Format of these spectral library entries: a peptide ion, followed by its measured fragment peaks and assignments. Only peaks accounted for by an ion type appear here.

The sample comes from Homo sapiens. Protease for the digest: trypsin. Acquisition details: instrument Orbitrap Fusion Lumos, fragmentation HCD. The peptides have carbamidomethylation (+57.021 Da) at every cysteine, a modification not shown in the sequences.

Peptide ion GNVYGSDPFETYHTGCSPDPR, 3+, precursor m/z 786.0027
136.075, 54 [immonium Y]
155.045, 61 [b2-NH3+]
172.071, 373 [b2+]
175.119, 43 [y1+]
243.145, 59 [a3+]
254.113, 18 [b3-NH3+]
255.145, 20 [y2-NH3+]
271.140, 194 [b3+]
272.171, 999 [y2+]
423.151, 33 [internal YGSD]
788.334, 43 [y7+]
823.855, 18 [y14-NH3++]
832.361, 153 [y14++]
889.383, 61 [y8+]
933.391, 32 [y16++]
961.901, 136 [y17++]
1026.441, 62 [y9+]
1043.433, 105 [y18++]
1189.506, 42 [y10+]
1290.550, 40 [y11+]
How sure: 99%

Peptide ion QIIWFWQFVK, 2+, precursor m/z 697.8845
120.081, 76 [immonium F]
129.102, 84 [y1-H2O+]
147.113, 164 [y1+]
159.092, 461 [immonium W]
214.155, 763 [a2+]
224.140, 220 [b2-H2O+]
225.123, 81 [b2-NH3+]
242.150, 400 [b2+]
246.182, 71 [y2+]
306.161, 94 [internal WF-CO]
334.156, 153 [internal WF]
337.224, 158 [b3-H2O+]
338.209, 86 [b3-NH3+]
355.234, 142 [b3+]
393.251, 173 [y3+]
462.215, 164 [internal FWQ]
521.309, 176 [y4+]
524.289, 191 [b4-NH3+]
648.297, 79 [internal WFWQ]
670.372, 83 [b5-H2O+]
688.880, 258 [prec-H2O++]
707.389, 607 [y5+]
854.458, 655 [y6+]
856.455, 94 [b6-H2O+]
984.507, 78 [b7-H2O+]
1040.537, 999 [y7+]
1131.583, 102 [b8-H2O+]
1153.621, 764 [y8+]
How sure: 99%

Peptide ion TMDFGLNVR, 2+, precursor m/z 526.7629
120.081, 42 [immonium F]
175.119, 44 [y1+]
205.100, 471 [a2+]
233.095, 133 [b2+]
247.075, 34 [internal MD]
274.187, 15 [y2+]
330.112, 15 [b3-H2O+]
348.122, 151 [b3+]
371.203, 15 [y3-NH3+]
388.230, 42 [y3+]
501.314, 40 [y4+]
558.335, 279 [y5+]
688.372, 12 [y6-NH3+]
705.403, 368 [y6+]
802.420, 26 [y7-H2O+]
803.407, 20 [y7-NH3+]
820.430, 999 [y7+]
951.469, 52 [y8+]
How sure: 99%

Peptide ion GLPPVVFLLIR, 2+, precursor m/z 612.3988
120.080, 20 [immonium F]
143.117, 35 [a2+]
169.133, 21 [internal PV-CO]
171.112, 13 [b2+]
175.118, 19 [y1+]
195.112, 13 [internal PP]
197.128, 37 [internal PV]
294.181, 23 [internal PPV]
296.196, 15 [internal PVV]
393.249, 15 [internal PPVV]
478.817, 142 [y8++]
514.370, 15 [y4+]
527.344, 999 [y9++]
661.439, 72 [y5+]
760.507, 108 [y6+]
859.576, 59 [y7+]
956.628, 267 [y8+]
1053.681, 78 [y9+]
How sure: 99%

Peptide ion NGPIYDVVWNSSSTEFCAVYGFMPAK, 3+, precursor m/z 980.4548
120.080, 167 [immonium F]
129.102, 89 [y1-H2O+]
147.112, 151 [y1+]
159.091, 144 [immonium W]
218.149, 86 [y2+]
315.202, 999 [y3+]
354.213, 87 [a4+]
365.181, 88 [b4-NH3+]
382.208, 100 [b4+]
446.242, 283 [y4+]
545.272, 91 [b5+]
650.333, 348 [y6+]
701.325, 113 [y12-H2O++]
742.342, 180 [b7-NH3+]
759.367, 145 [b7+]
813.397, 515 [y7+]
841.410, 145 [b8-NH3+]
858.435, 238 [b8+]
912.464, 212 [y8+]
983.501, 216 [y9+]
1143.530, 190 [y10+]
1144.534, 218 [y10+ M+1]
1290.600, 213 [y11+]
1291.604, 251 [y11+ M+1]
How sure: 99%